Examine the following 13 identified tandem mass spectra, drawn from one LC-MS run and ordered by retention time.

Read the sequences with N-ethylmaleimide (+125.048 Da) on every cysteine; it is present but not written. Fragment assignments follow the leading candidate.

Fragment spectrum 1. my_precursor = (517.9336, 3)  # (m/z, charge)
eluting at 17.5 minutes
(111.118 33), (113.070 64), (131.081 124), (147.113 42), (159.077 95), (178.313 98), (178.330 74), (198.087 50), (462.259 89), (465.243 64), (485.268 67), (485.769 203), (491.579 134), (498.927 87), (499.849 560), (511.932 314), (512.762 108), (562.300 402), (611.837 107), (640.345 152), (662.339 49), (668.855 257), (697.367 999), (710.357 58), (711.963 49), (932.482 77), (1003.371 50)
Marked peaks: 147.11 y1 +K, 462.26 y4 +VSE, 512.76 y9++, 562.30 y10++ +V, 611.84 y11++ +V, 640.35 y12++ +G, 668.86 y13++ +G, 697.37 y14++ +G, 498.93 y15+++ +T, 159.08 b2 +GT, 198.09 b3-H2O, 131.08 a2, 511.93 prec-H2O+++
Best candidate: GTGGGVVGRPHDVSEK
Assignment confidence: 0.99

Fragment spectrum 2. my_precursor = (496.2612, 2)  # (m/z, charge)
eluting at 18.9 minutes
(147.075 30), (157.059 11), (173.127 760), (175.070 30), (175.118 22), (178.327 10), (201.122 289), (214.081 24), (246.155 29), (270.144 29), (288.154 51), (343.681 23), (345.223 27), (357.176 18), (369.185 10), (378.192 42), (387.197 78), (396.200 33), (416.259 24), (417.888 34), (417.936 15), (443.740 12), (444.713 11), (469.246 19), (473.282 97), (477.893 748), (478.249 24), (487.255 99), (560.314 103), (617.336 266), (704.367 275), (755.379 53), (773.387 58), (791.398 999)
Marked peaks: 175.12 y1 +R, 246.16 y2 +A, 345.22 y3 +V, 416.26 y4 +A, 473.28 y5 +G, 560.31 y6 +S, 617.34 y7 +G, 704.37 y8 +S, 791.40 y9 +S, 396.20 y9++, 201.12 b2 +SL, 288.15 b3 +S, 343.68 y8-H2O++, 773.39 y9-H2O, 387.20 y9-H2O++, 443.74 y10-H2O++, 270.14 b3-H2O, 357.18 b4-H2O, 173.13 a2, 487.26 prec-H2O++, 147.08 SS-CO internal, 157.06 SS-H2O internal, 175.07 SS internal
Best candidate: SLSSGSGAVAR
Assignment confidence: 0.99

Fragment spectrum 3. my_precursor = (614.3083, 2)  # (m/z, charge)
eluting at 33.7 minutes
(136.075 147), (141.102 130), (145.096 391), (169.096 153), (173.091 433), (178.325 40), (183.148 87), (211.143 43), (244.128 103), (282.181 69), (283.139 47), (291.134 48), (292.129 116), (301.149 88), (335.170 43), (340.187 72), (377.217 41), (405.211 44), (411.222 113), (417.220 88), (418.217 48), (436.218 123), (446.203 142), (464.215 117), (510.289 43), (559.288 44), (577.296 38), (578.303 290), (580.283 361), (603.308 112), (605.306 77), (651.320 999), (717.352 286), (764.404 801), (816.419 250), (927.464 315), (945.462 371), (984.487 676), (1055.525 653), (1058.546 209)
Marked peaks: 417.22 y3 +NQR, 580.28 y4 +Y, 651.32 y5 +A, 764.40 y6 +I, 927.46 y7 +Y, 984.49 y8 +G, 1055.53 y9 +A, 173.09 b2 +TA, 244.13 b3 +A, 301.15 b4 +G, 464.22 b5 +Y, 577.30 b6 +I, 283.14 b4-H2O, 446.20 b5-H2O, 559.29 b6-H2O, 145.10 a2, 436.22 a5, 605.31 prec-H2O++, 292.13 AGY internal, 405.21 AGYI internal, 136.08 immonium Y
Best candidate: TAAGYIAYNQR
Assignment confidence: 0.99
Probable second peptide in the scan: APIEVNGGAAAEK [z=2] - 169.10 b2, 282.18 b3, 411.22 b4, 510.29 b5, 603.31 y7, 717.35 y8, 816.42 y9, 945.46 y10, 1058.55 y11

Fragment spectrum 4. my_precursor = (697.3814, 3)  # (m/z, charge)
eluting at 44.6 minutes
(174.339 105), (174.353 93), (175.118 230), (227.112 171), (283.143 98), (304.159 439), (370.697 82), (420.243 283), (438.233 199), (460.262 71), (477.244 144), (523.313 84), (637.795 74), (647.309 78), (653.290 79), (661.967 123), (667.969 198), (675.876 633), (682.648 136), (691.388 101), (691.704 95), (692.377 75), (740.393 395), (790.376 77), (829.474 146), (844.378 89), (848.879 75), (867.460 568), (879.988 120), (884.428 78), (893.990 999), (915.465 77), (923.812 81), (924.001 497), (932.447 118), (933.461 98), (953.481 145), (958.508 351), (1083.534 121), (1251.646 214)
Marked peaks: 175.12 y1 +R, 304.16 y2 +E, 740.39 y6, 370.70 y6++, 1251.65 y11, 867.46 y16++, 924.00 y17++ +L, 420.24 b8++, 675.88 b13++, 829.47 b16++ +PPI, 893.99 b17++ +E, 958.51 b18++ +E, 227.11 b2-NH3, 460.26 b9-NH3++, 691.70 prec-NH3+++
Best candidate: SRLPSAARPLATEPPIEER
Assignment confidence: 0.90

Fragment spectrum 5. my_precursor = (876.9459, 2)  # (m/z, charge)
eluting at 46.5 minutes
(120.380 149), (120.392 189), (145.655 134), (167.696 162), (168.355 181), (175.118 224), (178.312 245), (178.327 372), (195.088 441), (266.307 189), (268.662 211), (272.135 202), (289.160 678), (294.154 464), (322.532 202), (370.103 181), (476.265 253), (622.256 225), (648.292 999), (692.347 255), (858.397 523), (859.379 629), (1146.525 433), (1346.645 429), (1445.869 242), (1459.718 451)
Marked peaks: 175.12 y1 +R, 289.16 y2 +N, 648.29 y5 +TEE, 1146.53 y11, 1346.65 y13 +SL, 1459.72 y14 +I, 195.09 b2 +GH, 294.15 b3 +V, 272.14 y2-NH3, 858.40 y7-H2O, 859.38 y7-NH3, 476.27 b5-H2O
Best candidate: GHVISLGGGVVETEENR
Assignment confidence: 0.90

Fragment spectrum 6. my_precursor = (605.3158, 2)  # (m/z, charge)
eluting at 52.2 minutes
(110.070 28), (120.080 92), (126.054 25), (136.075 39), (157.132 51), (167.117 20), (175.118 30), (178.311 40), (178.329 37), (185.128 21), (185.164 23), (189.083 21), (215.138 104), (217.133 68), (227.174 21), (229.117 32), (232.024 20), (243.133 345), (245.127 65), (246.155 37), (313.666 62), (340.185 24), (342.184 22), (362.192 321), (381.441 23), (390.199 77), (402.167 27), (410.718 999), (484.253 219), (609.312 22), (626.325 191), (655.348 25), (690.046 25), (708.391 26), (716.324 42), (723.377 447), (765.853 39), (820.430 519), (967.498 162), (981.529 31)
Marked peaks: 175.12 y1 +R, 246.16 y2 +A, 626.33 y6, 313.67 y6++, 723.38 y7 +P, 362.19 y7++, 820.43 y8 +P, 410.72 y8++, 967.50 y9 +F, 484.25 y9++, 243.13 b2 +IE, 390.20 b3 +F, 215.14 a2, 217.13 FP-CO internal, 245.13 FP internal, 120.08 immonium F
Best candidate: IEFPPPGPEAR
Assignment confidence: 0.99

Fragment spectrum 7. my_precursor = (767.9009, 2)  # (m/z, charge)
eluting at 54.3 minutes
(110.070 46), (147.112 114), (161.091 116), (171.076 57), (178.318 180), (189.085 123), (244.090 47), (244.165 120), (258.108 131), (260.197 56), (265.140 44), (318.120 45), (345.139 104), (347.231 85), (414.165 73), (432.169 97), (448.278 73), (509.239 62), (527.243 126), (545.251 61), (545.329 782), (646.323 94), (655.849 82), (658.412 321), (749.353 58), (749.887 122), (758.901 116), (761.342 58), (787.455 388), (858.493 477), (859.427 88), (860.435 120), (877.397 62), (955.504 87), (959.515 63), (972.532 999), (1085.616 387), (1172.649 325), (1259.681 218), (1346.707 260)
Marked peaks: 147.11 y1 +K, 260.20 y2 +I, 347.23 y3 +S, 448.28 y4 +T, 545.33 y5 +P, 658.41 y6 +L, 787.46 y7 +E, 858.49 y8 +A, 972.53 y9 +N, 1085.62 y10 +L, 1172.65 y11 +S, 1259.68 y12 +S, 1346.71 y13 +S, 189.09 b2 +TS, 877.40 b9, 955.50 y9-NH3, 171.08 b2-H2O, 258.11 b3-H2O, 345.14 b4-H2O, 432.17 b5-H2O, 545.25 b6-H2O, 161.09 a2, 758.90 prec-H2O++
Best candidate: TSSSSLNAELPTSIK
Assignment confidence: 0.99

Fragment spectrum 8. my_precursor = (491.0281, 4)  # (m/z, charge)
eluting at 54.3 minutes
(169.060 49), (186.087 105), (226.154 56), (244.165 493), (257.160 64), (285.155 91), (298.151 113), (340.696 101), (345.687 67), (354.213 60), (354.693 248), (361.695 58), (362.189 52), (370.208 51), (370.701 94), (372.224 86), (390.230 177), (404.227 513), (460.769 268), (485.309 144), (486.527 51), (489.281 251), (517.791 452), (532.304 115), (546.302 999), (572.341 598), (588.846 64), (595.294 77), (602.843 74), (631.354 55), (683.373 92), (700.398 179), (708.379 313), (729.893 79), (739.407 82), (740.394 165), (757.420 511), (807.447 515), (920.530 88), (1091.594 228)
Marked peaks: 244.17 y2 +PK, 372.22 y3 +Q, 485.31 y4 +L, 572.34 y5 +S, 700.40 y6 +Q, 757.42 y7 +G, 595.29 b5, 298.15 b5++, 708.38 b6 +L, 354.69 b6++, 807.45 b7 +V, 404.23 b7++, 920.53 b8 +L, 460.77 b8++, 489.28 b9++ +G, 517.79 b10++ +G, 1091.59 b11 +G, 546.30 b11++, 602.84 b12++ +L, 631.35 b13++ +G, 226.15 y2-H2O, 354.21 y3-H2O, 683.37 y6-NH3, 739.41 y7-H2O, 740.39 y7-NH3, 370.21 y7-H2O++, 370.70 y7-NH3++, 345.69 b6-H2O++, 729.89 b15-H2O++, 486.53 prec-H2O++++, 186.09 GQ internal, 285.16 LGGG internal
Best candidate: RVHDSLVLGGGLGQSLQPK
Assignment confidence: 0.99

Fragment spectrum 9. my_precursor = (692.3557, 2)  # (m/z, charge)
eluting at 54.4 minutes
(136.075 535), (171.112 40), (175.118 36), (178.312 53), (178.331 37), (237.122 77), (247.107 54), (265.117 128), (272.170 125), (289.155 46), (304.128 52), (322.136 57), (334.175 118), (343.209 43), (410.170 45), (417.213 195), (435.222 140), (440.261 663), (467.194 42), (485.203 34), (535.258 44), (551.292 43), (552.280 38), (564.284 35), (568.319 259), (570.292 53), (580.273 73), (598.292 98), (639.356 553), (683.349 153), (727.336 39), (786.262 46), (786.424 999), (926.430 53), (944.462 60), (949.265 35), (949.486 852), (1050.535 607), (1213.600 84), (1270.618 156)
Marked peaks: 175.12 y1 +R, 272.17 y2 +P, 343.21 y3 +A, 440.26 y4 +P, 568.32 y5 +Q, 639.36 y6 +A, 786.42 y7 +F, 949.49 y8 +Y, 1050.54 y9 +T, 1213.60 y10 +Y, 1270.62 y11 +G, 171.11 b2 +LG, 334.18 b3 +Y, 435.22 b4 +T, 551.29 y5-NH3, 417.21 b4-H2O, 580.27 b5-H2O, 926.43 b8-H2O, 683.35 prec-H2O++, 237.12 YT-CO internal, 247.11 YT-H2O internal, 265.12 YT internal, 304.13 GYT-H2O internal, 322.14 GYT internal, 485.20 GYTY internal, 136.08 immonium Y
Best candidate: LGYTYFAQPAPR
Assignment confidence: 0.99

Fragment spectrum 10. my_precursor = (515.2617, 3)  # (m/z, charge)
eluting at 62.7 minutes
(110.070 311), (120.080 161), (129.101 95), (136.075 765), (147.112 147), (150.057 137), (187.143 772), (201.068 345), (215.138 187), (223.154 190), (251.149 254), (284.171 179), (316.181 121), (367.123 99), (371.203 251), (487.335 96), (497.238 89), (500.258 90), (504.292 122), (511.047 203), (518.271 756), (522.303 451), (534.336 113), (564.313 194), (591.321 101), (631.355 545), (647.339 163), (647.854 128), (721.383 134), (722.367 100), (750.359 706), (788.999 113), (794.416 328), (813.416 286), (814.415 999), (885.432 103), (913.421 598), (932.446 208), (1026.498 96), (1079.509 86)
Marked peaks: 147.11 y1 +K, 284.17 y2 +H, 371.20 y3 +S, 518.27 y4 +F, 631.36 y5 +L, 316.18 y5++, 794.42 y6 +Y, 251.15 b2 +HL, 522.30 b5 +LTG, 750.36 b6 +C, 913.42 b7 +Y, 1026.50 b8 +L, 129.10 y1-H2O, 500.26 y4-H2O, 504.29 b5-H2O, 223.15 a2, 722.37 a6, 885.43 a7, 187.14 LT-CO internal, 215.14 LT internal, 110.07 immonium H, 120.08 immonium F, 136.08 immonium Y
Best candidate: HLLTGCYLFSHK
Assignment confidence: 0.99

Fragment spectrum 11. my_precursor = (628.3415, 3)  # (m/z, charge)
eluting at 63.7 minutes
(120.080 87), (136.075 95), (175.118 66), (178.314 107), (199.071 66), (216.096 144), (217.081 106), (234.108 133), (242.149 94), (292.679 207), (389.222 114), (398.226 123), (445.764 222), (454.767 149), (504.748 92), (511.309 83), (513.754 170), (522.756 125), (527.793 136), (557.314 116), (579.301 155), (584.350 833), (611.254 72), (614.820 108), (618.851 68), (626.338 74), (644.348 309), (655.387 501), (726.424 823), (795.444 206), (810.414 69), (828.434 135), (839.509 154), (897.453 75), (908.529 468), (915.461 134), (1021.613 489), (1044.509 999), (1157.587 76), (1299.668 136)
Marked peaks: 175.12 y1 +R, 584.35 y5, 292.68 y5++, 655.39 y6 +A, 726.42 y7 +A, 839.51 y8 +I, 557.31 b4, 644.35 b5 +S, 828.43 b7 +PS, 915.46 b8 +S, 1044.51 b9 +E, 522.76 b9++, 1157.59 b10 +I, 579.30 b10++, 614.82 b11++ +A, 1299.67 b12 +A, 626.34 b5-H2O, 810.41 b7-H2O, 897.45 b8-H2O, 513.75 b9-H2O++, 199.07 SE-H2O internal, 217.08 SE internal
Best candidate: RWTLSPSSEIAAPLAQR
Assignment confidence: 0.99

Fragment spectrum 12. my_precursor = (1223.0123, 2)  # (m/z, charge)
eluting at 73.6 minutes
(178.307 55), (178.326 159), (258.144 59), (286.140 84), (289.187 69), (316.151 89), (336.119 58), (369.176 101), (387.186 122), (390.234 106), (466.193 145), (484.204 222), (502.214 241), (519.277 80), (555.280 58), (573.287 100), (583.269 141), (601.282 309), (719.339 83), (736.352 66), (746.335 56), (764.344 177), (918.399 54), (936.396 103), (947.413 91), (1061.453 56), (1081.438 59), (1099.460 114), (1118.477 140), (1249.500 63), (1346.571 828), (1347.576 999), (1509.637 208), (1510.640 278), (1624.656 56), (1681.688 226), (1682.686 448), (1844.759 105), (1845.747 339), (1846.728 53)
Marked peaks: 289.19 y3 +AAK, 390.23 y4 +T, 519.28 y5 +E, 947.41 y8 +CAE, 1061.45 y9 +N, 1118.48 y10 +G, 1346.57 y12 +PM, 1509.64 y13 +Y, 1624.66 y14 +D, 1681.69 y15 +G, 1844.76 y16 +Y, 286.14 b3 +DGL, 387.19 b4 +T, 502.21 b5 +D, 601.28 b6 +V, 764.34 b7 +Y, 936.40 b9 +GD, 1099.46 b10 +Y, 369.18 b4-H2O, 484.20 b5-H2O, 583.27 b6-H2O, 746.34 b7-H2O, 1081.44 b10-H2O, 258.14 a3, 573.29 a6, 736.35 a7, 316.15 TDV internal, 336.12 YGD internal, 1347.58 y12 M+1, 1510.64 y13 M+1, 1682.69 y15 M+1
Best candidate: DGLTDVYGDYPMGNCAEETAAK
Assignment confidence: 0.98

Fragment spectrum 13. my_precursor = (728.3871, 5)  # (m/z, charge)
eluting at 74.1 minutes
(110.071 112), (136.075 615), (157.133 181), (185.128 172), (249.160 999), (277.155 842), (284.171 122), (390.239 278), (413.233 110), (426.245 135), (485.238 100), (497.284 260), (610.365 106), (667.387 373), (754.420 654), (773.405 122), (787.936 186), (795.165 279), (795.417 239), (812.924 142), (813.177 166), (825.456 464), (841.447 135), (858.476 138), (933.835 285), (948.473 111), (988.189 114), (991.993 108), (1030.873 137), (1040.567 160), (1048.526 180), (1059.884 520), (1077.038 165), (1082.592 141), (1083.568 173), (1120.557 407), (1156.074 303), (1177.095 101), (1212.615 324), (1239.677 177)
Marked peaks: 284.17 y2 +HK, 426.25 y4 +AA, 497.28 y5 +A, 610.37 y6 +L, 667.39 y7 +G, 754.42 y8 +S, 825.46 y9 +A, 413.23 y9++, 1082.59 y12 +SGL, 787.94 y17++, 1040.57 y22++, 1239.68 y26++, 933.84 y29+++ +PSH, 988.19 y30+++ +Y, 1030.87 y32+++ +GA, 1059.88 y33+++ +S, 1083.57 y34+++ +A, 277.16 b2 +YL, 390.24 b3 +L, 249.16 a2, 157.13 LA-CO internal, 185.13 LA internal, 110.07 immonium H, 136.08 immonium Y
Best candidate: YLLASGAYPSHPSLTPSALHPNPALSGLASGLAAAHK
Assignment confidence: 0.90

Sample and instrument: Organisms in this study: Yarrowia lipolytica and Rhodotorula toruloides. Experimental condition: strain: IFO0880; material: cells; method: label-free data-dependent acquisition, Orbitrap Fusion Lumos. Cleavage enzyme: trypsin. Peptide fragmentation: HCD.